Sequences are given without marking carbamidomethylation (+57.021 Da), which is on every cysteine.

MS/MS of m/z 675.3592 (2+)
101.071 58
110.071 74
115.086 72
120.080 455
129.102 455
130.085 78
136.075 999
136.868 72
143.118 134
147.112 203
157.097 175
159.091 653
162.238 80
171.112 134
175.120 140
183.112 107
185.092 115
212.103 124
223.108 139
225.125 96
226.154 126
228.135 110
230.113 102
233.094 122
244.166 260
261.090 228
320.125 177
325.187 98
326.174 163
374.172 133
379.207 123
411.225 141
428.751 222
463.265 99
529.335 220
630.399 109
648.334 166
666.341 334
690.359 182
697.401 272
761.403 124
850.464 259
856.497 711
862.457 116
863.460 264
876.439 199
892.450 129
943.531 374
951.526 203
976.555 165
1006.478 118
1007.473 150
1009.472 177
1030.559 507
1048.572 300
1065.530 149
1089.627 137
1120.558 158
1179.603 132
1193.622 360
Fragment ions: 147.112 [y1 +K] | 630.399 [y5] | 856.497 [y7 +PE] | 428.751 [y7^2] | 943.531 [y8 +S] | 1030.559 [y9 +S] | 1193.622 [y10 +Y] | 157.097 [b2 +GV] | 130.085 [y1-NH3] | 463.265 [y8-H2O^2] | 129.102 [a2] | 185.092 [SP internal] | 411.225 [PEAL internal] | 136.075 [immonium Y] | 159.091 [immonium W]
ID: GVYSSPEALLWK - 0.99
Elemental formula: C64H96N14O18; Monoisotopic mass: 1348.7027 Da; Error: +0.8 ppm; Share of listed intensity explained: 42%; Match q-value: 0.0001; Source protein: Peptidase M16 inactive domain-containing protein (TGME49_227948, S8G6E0); Protein positions: 392-403

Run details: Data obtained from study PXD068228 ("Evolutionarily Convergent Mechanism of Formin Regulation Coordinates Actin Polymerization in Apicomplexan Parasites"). Sample: Toxoplasma gondii ME49. Experimental condition: strain: ME49; extract: in-gel tryptic digest. Enzymatic digestion was performed using trypsin. Analysis was carried out on Orbitrap Eclipse.